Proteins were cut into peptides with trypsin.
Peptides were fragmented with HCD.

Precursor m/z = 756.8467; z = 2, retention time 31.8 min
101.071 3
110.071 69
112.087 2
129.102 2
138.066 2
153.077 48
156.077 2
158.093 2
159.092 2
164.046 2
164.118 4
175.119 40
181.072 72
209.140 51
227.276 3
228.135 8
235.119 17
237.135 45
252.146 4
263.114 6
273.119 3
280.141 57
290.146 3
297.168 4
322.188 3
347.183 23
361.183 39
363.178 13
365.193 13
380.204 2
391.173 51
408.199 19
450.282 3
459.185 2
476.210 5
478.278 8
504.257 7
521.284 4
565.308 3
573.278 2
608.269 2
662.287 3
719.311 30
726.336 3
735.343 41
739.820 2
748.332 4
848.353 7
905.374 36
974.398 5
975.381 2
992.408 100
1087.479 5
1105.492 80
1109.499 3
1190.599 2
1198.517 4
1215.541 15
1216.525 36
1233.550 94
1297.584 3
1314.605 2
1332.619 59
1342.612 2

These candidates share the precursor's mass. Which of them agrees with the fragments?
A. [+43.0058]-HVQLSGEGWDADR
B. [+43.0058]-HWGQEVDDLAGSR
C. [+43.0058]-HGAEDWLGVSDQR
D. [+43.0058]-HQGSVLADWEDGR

Candidate A. How many b and y ions match? 16 for A, 3 for B, 3 for C and 6 for D.

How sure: 0.90
Assigned peaks: 175.119 (y1), 290.146 (y2), 361.183 (y3), 476.210 (y4), 662.287 (y5), 719.311 (y6), 848.353 (y7), 905.374 (y8), 992.408 (y9), 1105.492 (y10), 1233.550 (y11), 1332.619 (y12), 181.072 (b1), 280.141 (b2), 408.199 (b3), 521.284 (b4), 158.093 (y1-17), 273.119 (y2-17), 459.185 (y4-17), 974.398 (y9-18), 975.381 (y9-17), 1087.479 (y10-18), 1215.541 (y11-18), 1216.525 (y11-17), 608.269 (y11-18(2+)), 1314.605 (y12-18), 391.173 (b3-17), 504.257 (b4-17), 153.077 (a1), 252.146 (a2), 380.204 (a3), 748.332 (parent-17(2+)), 228.135 (internal-VQ), 101.071 (Imm-Q), 110.071 (Imm-H), 112.087 (Imm-R-17), 159.092 (Imm-W)